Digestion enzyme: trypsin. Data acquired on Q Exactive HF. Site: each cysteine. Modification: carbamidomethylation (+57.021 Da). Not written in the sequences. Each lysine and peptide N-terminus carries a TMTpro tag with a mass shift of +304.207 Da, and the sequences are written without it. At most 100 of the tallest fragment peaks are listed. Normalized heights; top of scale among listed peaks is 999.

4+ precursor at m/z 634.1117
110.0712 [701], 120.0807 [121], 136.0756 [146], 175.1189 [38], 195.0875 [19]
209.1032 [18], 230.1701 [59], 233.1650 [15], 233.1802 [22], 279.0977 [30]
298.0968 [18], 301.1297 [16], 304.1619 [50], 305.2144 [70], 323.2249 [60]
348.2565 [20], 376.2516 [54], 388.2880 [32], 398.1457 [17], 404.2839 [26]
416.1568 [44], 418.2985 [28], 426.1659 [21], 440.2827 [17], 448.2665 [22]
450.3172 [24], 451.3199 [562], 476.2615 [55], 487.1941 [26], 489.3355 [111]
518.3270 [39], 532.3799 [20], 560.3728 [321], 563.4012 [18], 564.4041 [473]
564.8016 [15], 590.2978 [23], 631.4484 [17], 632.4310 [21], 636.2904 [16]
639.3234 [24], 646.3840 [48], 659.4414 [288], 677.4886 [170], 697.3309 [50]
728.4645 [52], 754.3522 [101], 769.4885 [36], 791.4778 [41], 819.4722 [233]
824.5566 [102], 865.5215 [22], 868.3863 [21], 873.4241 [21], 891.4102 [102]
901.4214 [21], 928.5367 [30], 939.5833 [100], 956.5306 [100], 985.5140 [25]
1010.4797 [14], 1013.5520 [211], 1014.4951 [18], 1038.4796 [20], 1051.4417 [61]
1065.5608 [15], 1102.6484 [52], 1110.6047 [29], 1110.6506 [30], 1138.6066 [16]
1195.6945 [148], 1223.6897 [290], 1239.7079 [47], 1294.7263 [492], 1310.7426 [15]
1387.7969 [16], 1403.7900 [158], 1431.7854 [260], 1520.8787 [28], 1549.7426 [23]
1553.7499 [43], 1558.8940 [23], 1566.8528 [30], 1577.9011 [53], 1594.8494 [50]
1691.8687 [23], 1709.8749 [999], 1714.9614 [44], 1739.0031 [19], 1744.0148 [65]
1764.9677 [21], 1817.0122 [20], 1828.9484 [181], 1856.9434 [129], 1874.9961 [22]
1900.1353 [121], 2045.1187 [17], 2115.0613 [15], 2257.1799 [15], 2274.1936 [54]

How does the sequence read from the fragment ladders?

The precursor has m/z 634.1117 and charge 4+, which gives a neutral mass of 2532.418 Da.

y ions: C-terminus first, starting mass water plus a proton (19.018):
y1 451.3199: +432.3021 = K(+304.21)
y2 564.4041: +113.0842 = L/I
y3 677.4886: +113.0845 = L/I
y4 824.5566: +147.0680 = F
y5 939.5833: +115.0267 = D
y6 1102.6484: +163.0651 = Y
y7 1239.7079: +137.0595 = H
y8 1310.7426: +71.0347 = A
y10 1520.8787: +210.1361 = tentatively L/I + P, order unknown
y11 1577.9011: +57.0224 = G
y12 1714.9614: +137.0603 = H
y13 1874.9961: +160.0347 = C(+57.02)
Step from the last y ion to MH+: 658.43 = a gap (residues unknown)

Starting from a proton (1.007), the b series reads from the N-terminus:
b1 376.2516: +375.2443 = A with the terminal +304.21
b2 489.3355: +113.0839 = L/I
b3 560.3728: +71.0373 = A
b4 659.4414: +99.0686 = V
b5 819.4722: +160.0308 = C(+57.02)
b6 956.5306: +137.0584 = H
b7 1013.5520: +57.0214 = G
b8 1110.6047: +97.0527 = P
b9 1223.6897: +113.0850 = L/I
b10 1294.7263: +71.0366 = A
b11 1431.7854: +137.0591 = H
b12 1594.8494: +163.0640 = Y
b13 1709.8749: +115.0255 = D
b14 1856.9434: +147.0685 = F
The gap from the last b ion to the whole peptide (MH+, less water) is 658.47, which corresponds to a gap (residues unknown)

The peptide assignment is ALAVCHGPLAHYDFLIK, for which the calculated mass is 2532.417 Da. The steps do not tell L from I, so the letters chosen there are not shown by the ladders.

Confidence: 0.99
Fragment ions: b13 (1709.8749); imm(H) (110.0712); y1 (451.3199); b10 (1294.7263); y2 (564.4041); b3 (560.3728); b9 (1223.6897); b4 (659.4414); b11 (1431.7854); b5 (819.4722); b7 (1013.5520); a14 (1828.9484); y3 (677.4886); a11 (1403.7900); a9 (1195.6945); imm(Y) (136.0756); b14 (1856.9434); imm(F) (120.0807); b2 (489.3355); y4 (824.5566); y5 (939.5833); b6 (956.5306); intact tag (305.2144); b1 (376.2516); y11 (1577.9011); y6 (1102.6484); internal PLAHYD (697.3309); b12 (1594.8494); y7 (1239.7079); internal HYD (416.1568); y12 (1714.9614); a5 (791.4778); a6 (928.5367); a12 (1566.8528); internal YD (279.0977); b8 (1110.6047); y10 (1520.8787); internal AHYD (487.1941); b15++ (985.5140); b13-H2O (1691.8687); y13 (1874.9961); internal YDF (426.1659); a3 (532.3799); a1 (348.2565); internal HG (195.0875); internal AH (209.1032); internal CH (298.0968); a4 (631.4484); internal HY (301.1297); y8 (1310.7426)